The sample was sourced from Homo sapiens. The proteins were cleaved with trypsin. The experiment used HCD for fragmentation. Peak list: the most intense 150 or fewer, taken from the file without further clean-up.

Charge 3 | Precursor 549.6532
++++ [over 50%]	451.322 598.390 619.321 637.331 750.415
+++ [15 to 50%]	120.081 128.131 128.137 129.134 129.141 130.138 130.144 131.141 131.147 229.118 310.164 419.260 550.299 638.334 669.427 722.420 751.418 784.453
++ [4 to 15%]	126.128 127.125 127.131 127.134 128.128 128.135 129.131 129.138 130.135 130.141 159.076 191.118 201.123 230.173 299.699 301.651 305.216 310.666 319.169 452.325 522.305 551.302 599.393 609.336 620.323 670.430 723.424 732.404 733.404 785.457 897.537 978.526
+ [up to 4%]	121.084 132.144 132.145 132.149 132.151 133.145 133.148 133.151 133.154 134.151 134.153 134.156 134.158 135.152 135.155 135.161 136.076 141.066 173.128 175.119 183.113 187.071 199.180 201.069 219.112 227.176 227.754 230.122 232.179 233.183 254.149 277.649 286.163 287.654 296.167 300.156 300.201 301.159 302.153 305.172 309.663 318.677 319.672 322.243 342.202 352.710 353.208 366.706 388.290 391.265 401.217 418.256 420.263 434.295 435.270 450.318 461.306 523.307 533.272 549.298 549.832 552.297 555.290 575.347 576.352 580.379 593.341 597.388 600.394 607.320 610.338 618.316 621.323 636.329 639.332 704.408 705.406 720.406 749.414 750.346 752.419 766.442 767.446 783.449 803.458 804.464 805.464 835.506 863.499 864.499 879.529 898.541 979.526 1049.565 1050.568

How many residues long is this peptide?
9 amino acid residues.

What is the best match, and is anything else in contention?
(+304.21)-NMSIIDAFK(+304.21) [99%]

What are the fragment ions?
120.08 imm F | 121.08 imm F 13C | 126.13 reporter ion | 127.13 reporter ion | 127.13 reporter ion | 127.13 reporter ion | 128.13 reporter ion | 128.13 reporter ion | 128.14 reporter ion | 128.14 reporter ion | 129.13 reporter ion | 129.13 reporter ion | 129.14 reporter ion | 129.14 reporter ion | 130.14 reporter ion | 130.14 reporter ion | 130.14 reporter ion | 130.14 reporter ion | 131.14 reporter ion | 131.15 reporter ion | 132.14 reporter ion | 132.15 reporter ion | 132.15 reporter ion | 132.15 reporter ion | 133.15 reporter ion | 133.15 reporter ion | 133.15 reporter ion | 133.15 reporter ion | 134.15 reporter ion | 134.15 reporter ion | 134.16 reporter ion | 134.16 reporter ion | 135.15 reporter ion | 135.16 reporter ion | 135.16 reporter ion | 159.08 internal DA-CO | 173.13 internal SI-CO | 183.11 internal SI-H2O | 187.07 internal DA | 191.12 internal AF-CO | 199.18 internal II-CO | 201.12 internal SI | 219.11 internal AF | 227.18 internal II | 229.12 internal ID | 230.12 internal ID 13C | 299.70 y2^2 | 300.16 internal IDA | 300.20 y2^2 13C | 305.22 intact tag | 342.20 internal IID | 391.27 a1 | 419.26 b1 | 420.26 b1 13C | 434.30 y1-NH3 | 451.32 y1 | 452.33 y1 13C | 522.31 a2 | 523.31 a2 13C | 533.27 b2-NH3 | 580.38 y2-H2O | 598.39 y2 | 599.39 y2 13C | 600.39 y2 13C2 | 609.34 a3 | 610.34 a3 13C | 619.32 b3-H2O | 620.32 b3-H2O 13C | 621.32 b3-H2O 13C2 | 637.33 b3 | 638.33 b3 13C | 639.33 b3 13C2 | 669.43 y3 | 670.43 y3 13C | 722.42 a4 | 723.42 a4 13C | 732.40 b4-H2O | 733.40 b4-H2O 13C | 750.42 b4 | 751.42 b4 13C | 752.42 b4 13C2 | 766.44 y4-H2O | 767.45 y4-H2O 13C | 784.45 y4 | 785.46 y4 13C | 835.51 a5 | 863.50 b5 | 864.50 b5 13C | 879.53 y5-H2O | 897.54 y5 | 898.54 y5 13C | 978.53 b6 | 979.53 b6 13C | 1049.57 b7 | 1050.57 b7 13C

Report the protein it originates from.
Double-strand break repair protein MRE11 (MRE11, P49959), residues 617 to 625.

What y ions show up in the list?
y1, y2, y3, y4 and y5.

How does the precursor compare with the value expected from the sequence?
Calculated m/z: 549.6526; error: +1.2 ppm.

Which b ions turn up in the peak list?
b1, b3, b4, b5, b6 and b7.